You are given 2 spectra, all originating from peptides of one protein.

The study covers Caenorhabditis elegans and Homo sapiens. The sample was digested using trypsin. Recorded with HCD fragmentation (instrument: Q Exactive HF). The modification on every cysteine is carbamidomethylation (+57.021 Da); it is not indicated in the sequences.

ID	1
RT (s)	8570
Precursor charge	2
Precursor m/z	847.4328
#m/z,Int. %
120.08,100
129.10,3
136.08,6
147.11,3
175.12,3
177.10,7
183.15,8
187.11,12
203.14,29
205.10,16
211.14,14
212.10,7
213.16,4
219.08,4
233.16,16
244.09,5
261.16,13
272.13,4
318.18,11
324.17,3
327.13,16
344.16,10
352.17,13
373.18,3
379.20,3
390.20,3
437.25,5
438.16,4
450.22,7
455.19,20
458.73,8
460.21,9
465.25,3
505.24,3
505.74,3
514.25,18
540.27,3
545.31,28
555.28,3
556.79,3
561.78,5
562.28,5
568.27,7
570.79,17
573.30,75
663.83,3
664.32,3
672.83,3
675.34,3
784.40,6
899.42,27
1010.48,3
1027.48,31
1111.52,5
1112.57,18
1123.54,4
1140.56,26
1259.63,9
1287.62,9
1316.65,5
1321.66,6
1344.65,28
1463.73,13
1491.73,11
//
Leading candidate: RDTSLPNDQLFGFLA 99%
Marked peaks: 120.08 immonium F, 177.10 int. FG-28, 183.15 int. LP-28, 203.14 y_2, 205.10 int. FG, 211.14 int. LP, 212.10 int. PN, 233.16 int. LF-28, 244.09 int. DQ, 261.16 int. LF, 272.13 b_2, 318.18 int. LFG, 327.13 int. PND, 352.17 int. FGF, 373.18 b_3, 450.22 b_8^2, 455.19 int. PNDQ, 460.21 b_4, 465.25 int. LFGF, 505.24 b_9-18^2, 505.74 b_9-17^2, 514.25 b_9^2, 545.31 a_5, 555.28 b_5-18, 561.78 b_10-18^2, 562.28 b_10-17^2, 568.27 int. PNDQL, 570.79 b_10^2, 573.30 b_5, 663.83 b_12-18^2, 664.32 b_12-17^2, 672.83 b_12^2, 784.40 b_7, 899.42 b_8, 1027.48 b_9, 1112.57 a_10, 1123.54 b_10-17, 1140.56 b_10, 1287.62 b_11, 1316.65 a_12, 1321.66 y_12, 1344.65 b_12, 1463.73 a_13, 1491.73 b_13

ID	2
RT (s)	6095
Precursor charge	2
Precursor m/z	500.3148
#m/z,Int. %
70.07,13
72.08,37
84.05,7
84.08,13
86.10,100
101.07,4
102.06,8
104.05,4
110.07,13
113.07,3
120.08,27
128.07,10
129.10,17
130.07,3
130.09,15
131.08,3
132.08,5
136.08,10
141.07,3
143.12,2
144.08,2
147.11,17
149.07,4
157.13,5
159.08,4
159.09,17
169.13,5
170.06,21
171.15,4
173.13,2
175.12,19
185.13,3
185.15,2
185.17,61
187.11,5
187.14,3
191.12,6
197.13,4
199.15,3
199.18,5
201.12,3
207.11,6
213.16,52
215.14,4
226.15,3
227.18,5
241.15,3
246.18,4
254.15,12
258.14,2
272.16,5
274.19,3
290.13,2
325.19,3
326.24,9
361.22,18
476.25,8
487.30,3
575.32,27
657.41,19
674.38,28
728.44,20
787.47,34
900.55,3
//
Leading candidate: VLLVVDSVR 99%
Marked peaks: 72.08 immonium V, 86.10 immonium L/I, 171.15 int. VV-28, 175.12 y_1, 185.17 a_2, 187.11 int. SV, 199.15 int. VV, 199.18 int. LL-28, 213.16 b_2, 227.18 int. LL, 274.19 y_2, 326.24 b_3, 361.22 y_3, 476.25 y_4, 575.32 y_5, 674.38 y_6, 787.47 y_7, 900.55 y_8

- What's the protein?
  PERMeable eggshell (perm-4, O44144, Caenorhabditis elegans).

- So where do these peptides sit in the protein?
  VLLVVDSVR (78-86), RDTSLPNDQLFGFLA (133-147).

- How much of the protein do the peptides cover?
  7% (24 of 331 residues).